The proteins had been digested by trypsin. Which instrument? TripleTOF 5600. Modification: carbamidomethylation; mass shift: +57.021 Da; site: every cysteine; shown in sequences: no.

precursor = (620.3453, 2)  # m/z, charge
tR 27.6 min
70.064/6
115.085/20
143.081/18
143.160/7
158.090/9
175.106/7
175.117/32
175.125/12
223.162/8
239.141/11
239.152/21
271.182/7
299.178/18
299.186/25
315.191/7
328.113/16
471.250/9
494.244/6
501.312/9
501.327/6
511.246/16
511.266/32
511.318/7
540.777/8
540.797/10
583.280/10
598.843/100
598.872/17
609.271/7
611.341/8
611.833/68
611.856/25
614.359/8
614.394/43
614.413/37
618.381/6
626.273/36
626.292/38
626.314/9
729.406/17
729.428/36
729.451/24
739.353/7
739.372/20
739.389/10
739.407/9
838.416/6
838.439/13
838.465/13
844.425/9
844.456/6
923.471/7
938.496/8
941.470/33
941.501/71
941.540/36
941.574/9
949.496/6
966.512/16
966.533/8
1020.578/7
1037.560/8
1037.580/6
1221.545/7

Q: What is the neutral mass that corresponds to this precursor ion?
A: The neutral mass is 1238.676 Da, from (m/z − 1.00728) × 2.

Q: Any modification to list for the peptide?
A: Yes (carbamylation on the N-terminus).

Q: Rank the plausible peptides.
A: [Carbamyl]-VRPDDIVQVR [very likely]

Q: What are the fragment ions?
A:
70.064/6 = Imm-P
115.085/20 = a1
143.081/18 = b1
143.160/7 = n/a
158.090/9 = y1-NH3
175.106/7 = n/a
175.117/32 = y1
175.125/12 = n/a
223.162/8 = n/a
239.141/11 = n/a
239.152/21 = n/a
271.182/7 = n/a
299.178/18 = n/a
299.186/25 = b2
315.191/7 = n/a
328.113/16 = internal PDD
471.250/9 = y8(2+)
494.244/6 = b4-NH3
501.312/9 = y4
501.327/6 = n/a
511.246/16 = n/a
511.266/32 = b4
511.318/7 = n/a
540.777/8 = n/a
540.797/10 = y9-NH3(2+)
583.280/10 = n/a
598.843/100 = n/a
598.872/17 = n/a
609.271/7 = b5-NH3
611.341/8 = parent-H2O(2+)
611.833/68 = parent-NH3(2+)
611.856/25 = n/a
614.359/8 = n/a
614.394/43 = y5
614.413/37 = n/a
618.381/6 = n/a
626.273/36 = n/a
626.292/38 = b5
626.314/9 = n/a
729.406/17 = n/a
729.428/36 = y6
729.451/24 = n/a
739.353/7 = n/a
739.372/20 = b6
739.389/10 = n/a
739.407/9 = n/a
838.416/6 = n/a
838.439/13 = b7
838.465/13 = n/a
844.425/9 = n/a
844.456/6 = y7
923.471/7 = n/a
938.496/8 = n/a
941.470/33 = n/a
941.501/71 = y8
941.540/36 = n/a
941.574/9 = n/a
949.496/6 = n/a
966.512/16 = b8
966.533/8 = n/a
1020.578/7 = n/a
1037.560/8 = n/a
1037.580/6 = n/a
1221.545/7 = n/a

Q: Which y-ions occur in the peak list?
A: y1, y4, y5, y6, y7 and y8.

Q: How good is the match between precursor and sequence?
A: Referenced to the computed m/z of 620.3438, the error is +2.3 ppm.

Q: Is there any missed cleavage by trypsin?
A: The peptide contains none.